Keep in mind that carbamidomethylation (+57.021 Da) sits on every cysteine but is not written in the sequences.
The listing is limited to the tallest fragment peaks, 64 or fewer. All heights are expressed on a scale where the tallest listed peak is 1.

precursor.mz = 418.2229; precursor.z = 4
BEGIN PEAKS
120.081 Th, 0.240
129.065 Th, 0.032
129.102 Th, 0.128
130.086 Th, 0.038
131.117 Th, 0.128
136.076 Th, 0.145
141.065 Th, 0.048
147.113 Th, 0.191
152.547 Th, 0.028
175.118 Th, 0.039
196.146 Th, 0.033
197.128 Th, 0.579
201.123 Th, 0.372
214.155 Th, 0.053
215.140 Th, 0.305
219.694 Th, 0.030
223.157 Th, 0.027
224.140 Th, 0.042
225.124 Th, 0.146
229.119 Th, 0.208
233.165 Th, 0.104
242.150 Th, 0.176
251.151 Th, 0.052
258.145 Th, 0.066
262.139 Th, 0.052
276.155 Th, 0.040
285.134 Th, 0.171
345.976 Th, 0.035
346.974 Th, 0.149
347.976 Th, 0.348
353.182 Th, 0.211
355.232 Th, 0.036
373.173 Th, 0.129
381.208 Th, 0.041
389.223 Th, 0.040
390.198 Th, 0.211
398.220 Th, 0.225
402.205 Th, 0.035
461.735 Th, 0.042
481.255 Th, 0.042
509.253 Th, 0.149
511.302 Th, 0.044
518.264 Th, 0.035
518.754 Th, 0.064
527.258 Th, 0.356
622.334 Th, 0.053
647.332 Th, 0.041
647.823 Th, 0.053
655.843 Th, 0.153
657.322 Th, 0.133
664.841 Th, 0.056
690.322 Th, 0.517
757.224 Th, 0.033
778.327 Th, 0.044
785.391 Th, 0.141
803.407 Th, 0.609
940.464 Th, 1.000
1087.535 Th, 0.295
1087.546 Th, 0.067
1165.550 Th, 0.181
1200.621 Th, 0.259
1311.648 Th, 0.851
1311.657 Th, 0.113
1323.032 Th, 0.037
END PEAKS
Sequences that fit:
* VELQLFHLYHNEK: 99%
PTMs: none
Error: +0.1 ppm
Matched intensity: 68%
Protein match: Structural maintenance of chromosomes protein (LOC113502179, A0A7E5WFC3)
Protein positions: 233-245
Precursor neutral mass: 1668.862 Da
Order not shown by the fragments: V1-E2
Identified fragments: [(940.46, "y7"), (1311.65, "y10-NH3"), (803.41, "y6"), (690.32, "y5"), (201.12, "a2"), (527.26, "y4"), (1087.54, "y8"), (1200.62, "y9"), (120.08, "immonium F"), (398.22, "internal LFH"), (390.20, "y3"), (229.12, "b2"), (147.11, "y1"), (242.15, "internal LQ"), (285.13, "internal FH"), (655.84, "y10-H2O^2+"), (509.25, "y4-H2O"), (136.08, "immonium Y"), (785.39, "y6-H2O"), (373.17, "y3-NH3"), (129.10, "y1-H2O"), (258.15, "y2-H2O"), (664.84, "y10^2+"), (214.16, "internal LQ-CO"), (251.15, "internal HL"), (511.30, "internal LFHL"), (481.26, "y11^3+"), (461.74, "y7-H2O^2+"), (276.16, "y2"), (130.09, "y1-NH3"), (355.23, "internal LQL"), (402.21, "y6^2+"), (223.16, "internal HL-CO")]

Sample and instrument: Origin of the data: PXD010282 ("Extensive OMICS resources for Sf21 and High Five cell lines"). The study covers Spodoptera frugiperda and Trichoplusia ni. Recorded for this sample: strain: High Five; material: cells; extract: tryptic peptides, high pH reversed-phase prefractionated; method: MaxQuant Andromeda peak list, HCD FTMS. The peptides come from proteins digested with trypsin. The software merged each recognised isotope cluster into one peak at charge 1.